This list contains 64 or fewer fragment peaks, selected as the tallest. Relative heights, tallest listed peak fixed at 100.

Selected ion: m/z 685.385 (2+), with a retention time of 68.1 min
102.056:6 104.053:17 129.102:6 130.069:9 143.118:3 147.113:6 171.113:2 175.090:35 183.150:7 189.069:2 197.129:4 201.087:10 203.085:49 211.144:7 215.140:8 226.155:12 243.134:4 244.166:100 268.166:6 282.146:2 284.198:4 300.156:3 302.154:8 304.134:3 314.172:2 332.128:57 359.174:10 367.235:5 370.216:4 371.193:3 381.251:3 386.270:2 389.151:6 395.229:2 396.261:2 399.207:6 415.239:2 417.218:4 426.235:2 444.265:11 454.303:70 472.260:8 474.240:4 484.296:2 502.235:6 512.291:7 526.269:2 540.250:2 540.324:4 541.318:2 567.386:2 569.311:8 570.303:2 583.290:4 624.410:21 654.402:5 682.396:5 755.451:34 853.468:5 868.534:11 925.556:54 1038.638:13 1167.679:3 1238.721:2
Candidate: MAEIGIMGIPIPK (confidence 0.99)
Mods: none
Elemental formula: C62H108N14O16S2
Theoretical neutral mass: 1368.7509 Da
Explained intensity: 85%
Cleavages seen: 11 of 12
Protein match: Cyclohex-1-ene-1-carbonyl-CoA dehydrogenase (bcd, A0A0B7GY05)
Measured neutral mass: 1368.755 Da
Residues whose order the peaks leave open: P10-I11
Annotated peaks: 102.056 (Imm-E) | 104.053 (Imm-M) | 129.102 (y(1)-H2O) | 143.118 (int. IG-CO) | 147.113 (y(1)) | 171.113 (int. IG) | 175.090 (a(2)) | 183.150 (int. IP-CO) | 189.069 (int. MG) | 201.087 (int. AE) | 203.085 (b(2)) | 211.144 (int. IP) | 215.140 (int. EI-CO) | 226.155 (y(2)-H2O) | 243.134 (int. EI) | 244.166 (y(2)) | 268.166 (int. GIP) | 282.146 (int. EIG-H2O) | 284.198 (int. IGI) | 300.156 (int. EIG) | 302.154 (int. GIM) | 304.134 (a(3)) | 314.172 (int. AEI) | 332.128 (b(3)) | 359.174 (int. GIMG) | 371.193 (int. AEIG) | 381.251 (int. GIPI) | 399.207 (int. MGIP) | 415.239 (int. IGIM) | 454.303 (y(4)) | 474.240 (a(5)) | 502.235 (b(5)) | 567.386 (y(5)) | 624.410 (y(6)) | 755.451 (y(7)) | 868.534 (y(8)) | 925.556 (y(9)) | 1038.638 (y(10)) | 1167.679 (y(11)) | 1238.721 (y(12))

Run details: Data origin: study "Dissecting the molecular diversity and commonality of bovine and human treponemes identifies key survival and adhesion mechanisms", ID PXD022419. Conditions of this sample: organism: Treponema phagedenis; material: cell pellet. Enzymatic digestion was performed using trypsin. The instrument used was Q Exactive.